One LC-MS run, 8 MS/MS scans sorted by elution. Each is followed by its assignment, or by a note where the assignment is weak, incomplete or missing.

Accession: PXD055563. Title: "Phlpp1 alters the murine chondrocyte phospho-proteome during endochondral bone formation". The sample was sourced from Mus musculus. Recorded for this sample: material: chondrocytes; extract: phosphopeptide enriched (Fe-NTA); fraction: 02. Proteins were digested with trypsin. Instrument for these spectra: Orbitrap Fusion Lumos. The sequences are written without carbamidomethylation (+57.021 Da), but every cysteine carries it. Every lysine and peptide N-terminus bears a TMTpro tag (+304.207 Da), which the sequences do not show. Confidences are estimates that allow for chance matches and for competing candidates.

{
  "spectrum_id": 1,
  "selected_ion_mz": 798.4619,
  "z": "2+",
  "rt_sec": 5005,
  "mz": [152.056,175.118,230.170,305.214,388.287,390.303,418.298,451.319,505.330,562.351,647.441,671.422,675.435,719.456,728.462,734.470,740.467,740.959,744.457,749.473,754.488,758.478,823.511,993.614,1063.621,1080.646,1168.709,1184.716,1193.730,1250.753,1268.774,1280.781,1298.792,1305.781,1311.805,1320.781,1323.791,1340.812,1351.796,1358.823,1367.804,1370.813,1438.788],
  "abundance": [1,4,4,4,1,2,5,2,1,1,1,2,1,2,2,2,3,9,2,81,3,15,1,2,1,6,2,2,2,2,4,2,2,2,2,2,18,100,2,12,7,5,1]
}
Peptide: LSGLS(+79.97)FKR (firm, 99%)
Peak labels:
p-H3PO4 2+	749.473
y7-H3PO4	1080.646
b1	418.298
y1	175.118
intact tag	305.214
y3	754.488
a1	390.303
y6-H3PO4	993.614
b5-H3PO4	744.457
y4-H3PO4	823.511
b2	505.330
b4	675.435
b3	562.351
a4	647.441

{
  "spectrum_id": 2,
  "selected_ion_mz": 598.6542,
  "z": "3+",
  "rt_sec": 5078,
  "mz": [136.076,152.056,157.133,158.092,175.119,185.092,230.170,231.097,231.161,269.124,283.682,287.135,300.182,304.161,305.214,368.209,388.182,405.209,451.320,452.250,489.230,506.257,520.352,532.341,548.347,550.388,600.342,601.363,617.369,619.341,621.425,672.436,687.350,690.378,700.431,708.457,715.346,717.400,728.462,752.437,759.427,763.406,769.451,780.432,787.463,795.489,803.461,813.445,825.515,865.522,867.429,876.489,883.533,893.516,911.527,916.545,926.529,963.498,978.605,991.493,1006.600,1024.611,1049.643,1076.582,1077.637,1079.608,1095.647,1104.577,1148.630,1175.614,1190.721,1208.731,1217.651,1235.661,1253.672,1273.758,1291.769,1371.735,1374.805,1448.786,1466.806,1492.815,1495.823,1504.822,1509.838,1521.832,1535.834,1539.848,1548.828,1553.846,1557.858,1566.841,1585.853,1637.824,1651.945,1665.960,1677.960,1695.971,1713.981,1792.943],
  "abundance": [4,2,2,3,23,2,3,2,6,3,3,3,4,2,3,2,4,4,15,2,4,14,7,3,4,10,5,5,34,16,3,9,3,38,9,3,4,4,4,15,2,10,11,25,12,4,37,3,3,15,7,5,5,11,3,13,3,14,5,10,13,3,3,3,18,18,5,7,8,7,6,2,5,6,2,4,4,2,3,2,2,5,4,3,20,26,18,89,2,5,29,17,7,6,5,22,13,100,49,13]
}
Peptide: RSS(+79.97)YLLAITTER (firm, 98%)
Peak labels:
y6	690.378
y7	803.461
b3-H3PO4	617.369
b4-H3PO4	780.432
y1	175.119
b7-H3PO4	1077.637
y9	1079.608
y5	619.341
y4	506.257
a5	963.498
y8	916.545
b6-H3PO4	1006.600
b5-H3PO4	893.516
b5	991.493
y10-H3PO4	1148.630
b7	1175.614
b6	1104.577
a2	520.352
y11-H3PO4	1235.661
b8-H3PO4	1190.721
b1 2+	231.161
b2	548.347
y3-NH3	388.182
b3	715.346
imm(Y)	136.076
y3	405.209
y4-NH3	489.230
b9-H3PO4	1291.769
y1-NH3	158.092
y2-NH3	287.135
a3	687.350
a6	1076.582
intact tag	305.214
y2	304.161
b9-H2O	1371.735

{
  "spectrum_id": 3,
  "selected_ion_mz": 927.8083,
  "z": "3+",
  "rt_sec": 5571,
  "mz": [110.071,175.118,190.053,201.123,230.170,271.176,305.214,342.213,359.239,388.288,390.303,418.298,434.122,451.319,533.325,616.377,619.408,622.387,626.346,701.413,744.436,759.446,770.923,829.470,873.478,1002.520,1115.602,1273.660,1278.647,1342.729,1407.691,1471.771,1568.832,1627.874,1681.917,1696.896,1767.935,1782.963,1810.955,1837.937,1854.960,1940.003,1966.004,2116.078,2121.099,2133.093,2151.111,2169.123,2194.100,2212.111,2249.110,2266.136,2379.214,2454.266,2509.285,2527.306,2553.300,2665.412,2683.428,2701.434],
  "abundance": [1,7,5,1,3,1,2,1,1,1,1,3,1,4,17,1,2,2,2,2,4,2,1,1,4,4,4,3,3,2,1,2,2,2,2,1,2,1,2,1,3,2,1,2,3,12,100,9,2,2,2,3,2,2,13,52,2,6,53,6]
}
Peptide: LDPAQSAS(+79.97)RENLLEEQGSIALR (fair, 65%) or LDPAQS(+79.97)ASRENLLEEQGSIALR (speculative, 30%)
The doubt is over which residue is modified.
Peak labels (first sequence):
y20-H3PO4	2151.111
b2	533.325
y1	175.118
y8	873.478
y7	744.436
y9	1002.520
y10	1115.602
b1	418.298
y21-H3PO4	2266.136
y17-H3PO4	1854.960
intact tag	305.214
b4	701.413
b15-H3PO4	1940.003
b18-H3PO4	2212.111
y14	1627.874
y12	1342.729
b14-H3PO4	1810.955
b12-H3PO4	1568.832
y13	1471.771
y16-H3PO4	1767.935
b13-H3PO4	1681.917
y6	616.377
y15-H3PO4	1696.896
y3	359.239
b5	829.470
internal SI	201.123
y3-NH3	342.213
a1	390.303
y2-NH3	271.176

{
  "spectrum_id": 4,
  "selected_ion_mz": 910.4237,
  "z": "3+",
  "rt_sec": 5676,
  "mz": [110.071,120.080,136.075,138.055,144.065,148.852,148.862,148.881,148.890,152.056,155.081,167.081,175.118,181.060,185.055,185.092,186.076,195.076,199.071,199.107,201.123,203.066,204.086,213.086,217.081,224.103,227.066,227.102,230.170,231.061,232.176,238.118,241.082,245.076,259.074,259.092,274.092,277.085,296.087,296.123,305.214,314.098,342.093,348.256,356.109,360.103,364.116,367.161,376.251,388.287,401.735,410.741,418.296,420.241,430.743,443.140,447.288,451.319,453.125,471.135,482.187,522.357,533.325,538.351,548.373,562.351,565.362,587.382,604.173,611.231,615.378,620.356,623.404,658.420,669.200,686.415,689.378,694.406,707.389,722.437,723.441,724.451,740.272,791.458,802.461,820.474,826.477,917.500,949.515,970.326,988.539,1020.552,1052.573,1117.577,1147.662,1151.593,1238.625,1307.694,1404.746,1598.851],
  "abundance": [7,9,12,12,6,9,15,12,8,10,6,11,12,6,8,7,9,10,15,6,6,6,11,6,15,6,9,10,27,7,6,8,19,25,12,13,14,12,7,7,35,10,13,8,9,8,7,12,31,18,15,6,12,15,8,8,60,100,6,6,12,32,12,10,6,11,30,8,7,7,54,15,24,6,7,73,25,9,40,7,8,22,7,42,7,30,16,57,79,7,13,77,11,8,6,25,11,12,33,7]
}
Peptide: DLSSLEAMSEM(+15.99)EAGS(+79.97)PENK (firm, 99%)
Peak labels:
y1	451.319
b6	949.515
b7	1020.552
y6-H3PO4	917.500
y4	791.458
b4	707.389
intact tag	305.214
y2	565.362
b5	820.474
b8	1151.593
b4-H2O	689.378
b1	420.241
b3	620.356
y7-H3PO4	988.539
b2	533.325
b9	1238.625
y3	694.406
y8-H3PO4	1117.577
y5-H3PO4 2+	430.743
b5-H2O	802.461
internal SEM(+15.99)	364.116

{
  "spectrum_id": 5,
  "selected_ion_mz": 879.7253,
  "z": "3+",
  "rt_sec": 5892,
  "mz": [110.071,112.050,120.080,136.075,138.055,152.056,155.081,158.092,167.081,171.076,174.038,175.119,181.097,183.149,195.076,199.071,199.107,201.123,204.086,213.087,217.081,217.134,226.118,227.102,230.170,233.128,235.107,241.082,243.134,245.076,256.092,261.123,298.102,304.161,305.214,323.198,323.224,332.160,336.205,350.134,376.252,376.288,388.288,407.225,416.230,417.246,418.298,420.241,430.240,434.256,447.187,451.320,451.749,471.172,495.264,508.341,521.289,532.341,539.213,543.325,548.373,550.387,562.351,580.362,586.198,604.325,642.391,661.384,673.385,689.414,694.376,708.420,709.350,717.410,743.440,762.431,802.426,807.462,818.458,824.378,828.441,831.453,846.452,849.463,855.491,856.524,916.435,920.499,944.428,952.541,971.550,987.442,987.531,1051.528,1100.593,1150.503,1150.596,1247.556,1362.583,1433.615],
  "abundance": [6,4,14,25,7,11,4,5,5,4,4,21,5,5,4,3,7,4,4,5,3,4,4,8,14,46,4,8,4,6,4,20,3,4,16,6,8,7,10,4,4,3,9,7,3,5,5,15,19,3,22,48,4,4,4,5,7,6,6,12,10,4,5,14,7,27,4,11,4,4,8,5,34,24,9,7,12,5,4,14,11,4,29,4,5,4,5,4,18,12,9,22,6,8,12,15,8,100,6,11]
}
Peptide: DTT(+79.97)LEPYADPYYDYEIER (firm, 98%)
Peak labels:
y9	1247.556
y5	709.350
b5-H3PO4	846.452
b3-H3PO4	604.325
imm(Y)	136.075
b4-H3PO4	717.410
y7	987.442
internal PYAD	447.187
y1	175.119
b5	944.428
intact tag	305.214
y8	1150.503
b1	420.241
y6	824.378
y11	1433.615
internal PYA	332.160
b2	521.289
internal DPYY	539.213
y10	1362.583
a5	916.435
y3	417.246
y1-NH3	158.092
y2	304.161
internal YAD	350.134

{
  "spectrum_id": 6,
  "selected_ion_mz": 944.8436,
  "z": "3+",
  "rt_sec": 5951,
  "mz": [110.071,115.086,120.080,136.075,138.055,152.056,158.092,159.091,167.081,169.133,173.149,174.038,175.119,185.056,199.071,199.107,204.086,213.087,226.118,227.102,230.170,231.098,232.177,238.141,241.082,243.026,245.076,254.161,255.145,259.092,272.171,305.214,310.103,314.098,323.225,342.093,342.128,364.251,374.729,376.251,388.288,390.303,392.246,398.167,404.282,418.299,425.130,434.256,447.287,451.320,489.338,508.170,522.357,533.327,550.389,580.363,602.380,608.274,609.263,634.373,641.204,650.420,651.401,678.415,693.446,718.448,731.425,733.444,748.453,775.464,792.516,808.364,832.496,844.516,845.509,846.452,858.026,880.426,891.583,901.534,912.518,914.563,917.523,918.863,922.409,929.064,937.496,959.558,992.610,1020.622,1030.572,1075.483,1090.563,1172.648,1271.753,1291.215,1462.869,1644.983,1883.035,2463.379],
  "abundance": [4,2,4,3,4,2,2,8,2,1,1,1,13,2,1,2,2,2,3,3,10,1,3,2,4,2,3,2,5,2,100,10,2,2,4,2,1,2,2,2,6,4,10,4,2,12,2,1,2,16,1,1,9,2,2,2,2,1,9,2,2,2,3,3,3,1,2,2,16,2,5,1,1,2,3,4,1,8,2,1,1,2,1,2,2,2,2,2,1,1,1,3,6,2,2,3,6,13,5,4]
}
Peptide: SPLELGEKLS(+79.97)PLPGGPGAGDPR (firm, 99%)
Peak labels:
y2	272.171
y1	175.119
b10-H3PO4	1644.983
b1	392.246
intact tag	305.214
y10	880.426
y12	1090.563
b8	1462.869
y2-NH3	255.145
b20-H3PO4	2463.379
internal PGAGD	398.167
internal PGA	226.118
b4	731.425
y2-H2O	254.161
a1	364.251
internal DP	213.087
y1-NH3	158.092
b3	602.380
b5	844.516
b7	1030.572
b6	901.534

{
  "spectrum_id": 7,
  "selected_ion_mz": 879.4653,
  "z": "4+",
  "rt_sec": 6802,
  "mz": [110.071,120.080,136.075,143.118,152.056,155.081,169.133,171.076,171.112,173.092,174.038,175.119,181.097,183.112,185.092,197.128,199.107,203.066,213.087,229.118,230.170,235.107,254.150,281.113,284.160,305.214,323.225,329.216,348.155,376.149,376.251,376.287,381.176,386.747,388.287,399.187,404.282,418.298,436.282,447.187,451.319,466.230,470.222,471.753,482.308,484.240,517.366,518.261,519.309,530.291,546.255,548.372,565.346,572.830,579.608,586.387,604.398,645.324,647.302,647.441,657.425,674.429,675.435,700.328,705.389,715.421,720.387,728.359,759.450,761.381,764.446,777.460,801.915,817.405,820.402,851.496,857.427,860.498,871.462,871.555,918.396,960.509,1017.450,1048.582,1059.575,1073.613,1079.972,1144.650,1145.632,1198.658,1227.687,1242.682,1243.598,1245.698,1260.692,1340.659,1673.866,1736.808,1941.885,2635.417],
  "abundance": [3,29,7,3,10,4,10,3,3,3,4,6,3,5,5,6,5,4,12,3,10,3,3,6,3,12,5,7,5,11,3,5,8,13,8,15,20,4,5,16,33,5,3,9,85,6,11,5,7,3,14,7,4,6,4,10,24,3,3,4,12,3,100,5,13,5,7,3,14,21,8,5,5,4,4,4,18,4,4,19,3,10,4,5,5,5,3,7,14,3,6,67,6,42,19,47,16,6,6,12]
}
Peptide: VISAPVSDATPDYAVVTALPPTSTPPT(+79.97)PPLR (good, 95%)
Peak labels:
b4	675.435
y4	482.308
y12-H3PO4	1242.682
y12	1340.659
b10	1245.698
b3	604.398
b1	404.282
b6	871.555
y7	857.427
b14-H2O	1673.866
internal PDYA	447.187
internal PVSD	399.187
internal PDYAV	546.255
y11-H3PO4	1145.632
y7-H3PO4	759.450
internal PD	213.087
b4-H2O	657.425
intact tag	305.214
b2	517.366
internal PDY	376.149
b3-H2O	586.387
internal PV-CO	169.133
imm(Y)	136.075
b9	1144.650
b10-H2O	1227.687
internal PV	197.128
y1	175.119
internal PPTST	484.240
y11	1243.598
b8	1073.613
internal PD-CO	185.092
a1	376.287
y10-H3PO4	1048.582
internal TP	199.107
y8-H3PO4	860.498
internal AT-H2O	155.081
internal SD	203.066
y5-H3PO4	565.346
a4	647.441
internal PDYAVV	645.324
internal AV-CO	143.118
internal AV	171.112
internal AT	173.092
internal TP-H2O	181.097
internal PVS	284.160
internal YA	235.107
internal PVSDA	470.222

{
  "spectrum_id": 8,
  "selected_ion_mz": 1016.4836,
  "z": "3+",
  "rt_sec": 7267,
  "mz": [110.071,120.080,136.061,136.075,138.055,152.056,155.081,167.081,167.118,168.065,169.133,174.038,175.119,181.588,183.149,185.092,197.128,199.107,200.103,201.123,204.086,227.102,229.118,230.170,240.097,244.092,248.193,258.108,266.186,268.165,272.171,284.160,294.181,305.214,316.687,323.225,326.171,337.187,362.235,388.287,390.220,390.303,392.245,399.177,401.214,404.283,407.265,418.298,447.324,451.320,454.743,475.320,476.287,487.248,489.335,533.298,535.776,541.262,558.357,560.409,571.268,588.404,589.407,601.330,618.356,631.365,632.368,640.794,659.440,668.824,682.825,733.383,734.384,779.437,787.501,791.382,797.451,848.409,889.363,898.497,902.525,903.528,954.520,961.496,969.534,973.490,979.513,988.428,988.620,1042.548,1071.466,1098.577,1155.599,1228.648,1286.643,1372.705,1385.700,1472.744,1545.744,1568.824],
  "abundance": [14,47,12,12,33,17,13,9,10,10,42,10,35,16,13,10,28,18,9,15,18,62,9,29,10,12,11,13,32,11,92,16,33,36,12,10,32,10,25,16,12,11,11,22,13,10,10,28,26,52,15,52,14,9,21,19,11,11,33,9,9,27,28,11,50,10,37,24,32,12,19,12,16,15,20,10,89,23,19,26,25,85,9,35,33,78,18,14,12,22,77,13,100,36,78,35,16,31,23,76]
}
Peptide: SNS(+79.97)SEVT(+79.97)PPVLSVMGEATPVSIEPR (tentative, 60%) or SNSS(+79.97)EVT(+79.97)PPVLSVMGEATPVSIEPR (tentative, 40%)
The doubt is over which residue is modified.
Peak labels (first sequence):
y11	1155.599
y2	272.171
y7	797.451
y12	1286.643
b7-H3PO4	1071.466
intact tag	305.214
y1	175.119
y9	969.534
internal PPV	294.181
y14	1472.744
y8	898.497
b5	889.363
internal PVS	284.160
y13	1385.700
y7-H2O	779.437
b6	988.428
internal GEA	258.108
y10	1098.577
y3	401.214
y7-H2O 2+	390.220
b1	392.245
y5	601.330
internal PPVL	407.265
internal GEA-H2O	240.097
b5-H3PO4	791.382